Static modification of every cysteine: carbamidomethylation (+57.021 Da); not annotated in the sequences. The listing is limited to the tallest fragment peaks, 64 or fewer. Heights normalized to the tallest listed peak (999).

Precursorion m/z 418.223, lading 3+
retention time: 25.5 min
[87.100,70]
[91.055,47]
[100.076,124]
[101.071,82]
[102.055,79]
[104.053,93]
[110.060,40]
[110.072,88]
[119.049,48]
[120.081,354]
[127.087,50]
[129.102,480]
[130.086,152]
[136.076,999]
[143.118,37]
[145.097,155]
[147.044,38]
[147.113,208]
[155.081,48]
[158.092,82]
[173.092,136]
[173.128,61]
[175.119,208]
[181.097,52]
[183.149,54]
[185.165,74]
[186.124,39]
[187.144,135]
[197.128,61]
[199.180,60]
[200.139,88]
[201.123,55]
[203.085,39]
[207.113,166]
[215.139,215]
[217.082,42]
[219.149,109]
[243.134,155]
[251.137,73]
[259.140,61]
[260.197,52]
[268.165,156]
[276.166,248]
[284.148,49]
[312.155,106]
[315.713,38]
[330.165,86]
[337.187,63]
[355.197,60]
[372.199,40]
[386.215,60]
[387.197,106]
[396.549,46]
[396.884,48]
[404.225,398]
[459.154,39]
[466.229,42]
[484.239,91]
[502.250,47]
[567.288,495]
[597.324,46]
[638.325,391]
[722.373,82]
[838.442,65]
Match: ATLESIAYQTR (0.99)
Molecular formula: C54H89N15O19; Bonds covered: 8 of 10; Species: Aliivibrio salmonicida; Order not fixed by the main ion series: A1-T2, L3-E4
Annotated peaks: {"imm Q": 101.07, "imm E": 102.06, "imm Y": 136.08, "a2": 145.10, "b2-H2O": 155.08, "y1-NH3": 158.09, "b2": 173.09, "SI-CO internal": 173.13, "y1": 175.12, "TL-CO internal": 187.14, "TL-H2O internal": 197.13, "SI internal": 201.12, "TL internal": 215.14, "ES internal": 217.08, "LE internal": 243.13, "y2-NH3": 259.14, "b3-H2O": 268.17, "y2": 276.17, "y4++": 284.15, "LES-H2O internal": 312.16, "LES internal": 330.17, "y3-H2O": 386.22, "y3-NH3": 387.20, "y3": 404.23, "b5": 502.25, "y4": 567.29, "b6-H2O": 597.32, "y5": 638.33, "y7": 838.44}

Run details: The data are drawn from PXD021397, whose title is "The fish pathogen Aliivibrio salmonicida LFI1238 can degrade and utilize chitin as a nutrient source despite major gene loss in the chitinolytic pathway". Species sampled: Aliivibrio salmonicida LFI1238. Sample details: strain: LFI1238; medium: minimal medium with 1% beta-chitin as sole carbon source; time: mid-exponential phase. Cleaved with trypsin. Instrument: Q Exactive (fragmentation by HCD).